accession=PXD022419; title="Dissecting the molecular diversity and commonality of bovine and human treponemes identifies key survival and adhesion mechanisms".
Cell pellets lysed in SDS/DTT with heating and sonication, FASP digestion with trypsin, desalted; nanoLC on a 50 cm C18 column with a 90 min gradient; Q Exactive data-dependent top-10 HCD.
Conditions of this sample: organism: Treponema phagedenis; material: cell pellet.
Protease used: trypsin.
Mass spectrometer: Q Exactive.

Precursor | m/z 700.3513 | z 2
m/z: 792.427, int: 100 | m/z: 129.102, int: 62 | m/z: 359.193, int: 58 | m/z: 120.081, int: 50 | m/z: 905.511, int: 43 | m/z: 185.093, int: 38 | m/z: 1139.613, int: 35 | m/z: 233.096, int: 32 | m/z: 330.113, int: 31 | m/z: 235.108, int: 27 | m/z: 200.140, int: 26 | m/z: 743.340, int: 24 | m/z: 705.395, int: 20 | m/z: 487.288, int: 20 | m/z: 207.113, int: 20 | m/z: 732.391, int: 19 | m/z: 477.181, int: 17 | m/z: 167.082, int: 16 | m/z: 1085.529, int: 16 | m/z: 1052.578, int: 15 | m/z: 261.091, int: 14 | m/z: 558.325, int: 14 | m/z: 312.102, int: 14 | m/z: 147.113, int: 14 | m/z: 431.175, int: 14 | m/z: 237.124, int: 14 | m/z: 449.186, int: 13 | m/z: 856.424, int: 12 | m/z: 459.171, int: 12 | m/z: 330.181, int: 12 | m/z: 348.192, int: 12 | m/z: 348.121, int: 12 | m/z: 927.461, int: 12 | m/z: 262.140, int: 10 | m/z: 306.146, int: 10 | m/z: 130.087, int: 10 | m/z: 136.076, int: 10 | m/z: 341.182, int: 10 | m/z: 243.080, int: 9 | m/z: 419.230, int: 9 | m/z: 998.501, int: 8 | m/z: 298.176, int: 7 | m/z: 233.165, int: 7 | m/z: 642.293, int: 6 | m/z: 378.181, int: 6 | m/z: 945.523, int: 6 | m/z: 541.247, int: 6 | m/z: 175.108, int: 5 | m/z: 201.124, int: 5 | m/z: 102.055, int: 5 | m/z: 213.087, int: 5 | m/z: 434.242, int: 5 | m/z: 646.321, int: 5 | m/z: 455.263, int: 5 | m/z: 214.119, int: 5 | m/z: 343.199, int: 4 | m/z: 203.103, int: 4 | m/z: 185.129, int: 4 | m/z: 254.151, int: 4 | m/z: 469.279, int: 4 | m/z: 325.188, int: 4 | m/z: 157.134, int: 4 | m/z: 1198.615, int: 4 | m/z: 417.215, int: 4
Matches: {"EMSFISFAKPDK": "99%"}
Calculated monoisotopic mass: 1398.6853 Da | Precursor mass error: +1.9 ppm | Explained intensity: 74%
Peak identities: 792.427: y7; 129.102: y1-H2O; 359.193: y3; 120.081: imm F; 905.511: y8; 185.093: internal PD-CO; 1139.613: y10; 233.096: a2; 330.113: b3-H2O; 235.108: internal SF; 200.140: internal AK; 705.395: y6; 487.288: y4; 207.113: internal SF-CO; 477.181: b4-H2O; 1052.578: y9; 261.091: b2; 558.325: y5; 147.113: y1; 330.181: internal SFI-H2O; 348.192: internal SFI; 348.121: b3; 262.140: y2; 306.146: internal SFA; 130.087: y1-NH3; 341.182: y3-H2O; 243.080: b2-H2O; 419.230: internal ISFA; 201.124: internal IS; 102.055: a1; 213.087: internal PD; 434.242: internal SFAK; 469.279: y4-H2O